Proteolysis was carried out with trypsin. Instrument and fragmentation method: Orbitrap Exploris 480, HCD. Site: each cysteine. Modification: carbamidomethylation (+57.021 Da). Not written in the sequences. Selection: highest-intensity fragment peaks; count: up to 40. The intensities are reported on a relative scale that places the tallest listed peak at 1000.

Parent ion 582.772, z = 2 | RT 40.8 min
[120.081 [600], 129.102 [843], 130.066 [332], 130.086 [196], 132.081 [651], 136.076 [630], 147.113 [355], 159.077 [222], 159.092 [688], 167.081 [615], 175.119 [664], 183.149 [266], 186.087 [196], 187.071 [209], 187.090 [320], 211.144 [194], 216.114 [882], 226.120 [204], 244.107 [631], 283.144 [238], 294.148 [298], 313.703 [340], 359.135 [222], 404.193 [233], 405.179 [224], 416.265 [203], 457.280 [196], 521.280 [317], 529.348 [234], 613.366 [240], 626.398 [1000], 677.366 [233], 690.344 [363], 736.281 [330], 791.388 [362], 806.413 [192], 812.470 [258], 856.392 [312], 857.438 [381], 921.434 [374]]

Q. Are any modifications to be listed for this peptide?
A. Yes, list oxidation on M9.

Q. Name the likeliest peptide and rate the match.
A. GWDEGVVQM(ox)K - secure

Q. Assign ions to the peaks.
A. 129.102 y1-H2O; 130.086 y1-NH3; 147.113 y1; 159.092 immonium W; 216.114 a2; 244.107 b2; 294.148 y2; 359.135 b3; 404.193 y3-H2O; 405.179 y3-NH3; 457.280 y4-CH4SO; 521.280 y4; 613.366 y6-CH4SO; 677.366 y6; 806.413 y7; 857.438 y8-CH4SO; 921.434 y8

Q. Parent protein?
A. peptidylprolyl isomerase (FKR3, A0ABP0DD74, Sporothrix epigloea), residues 64 to 73.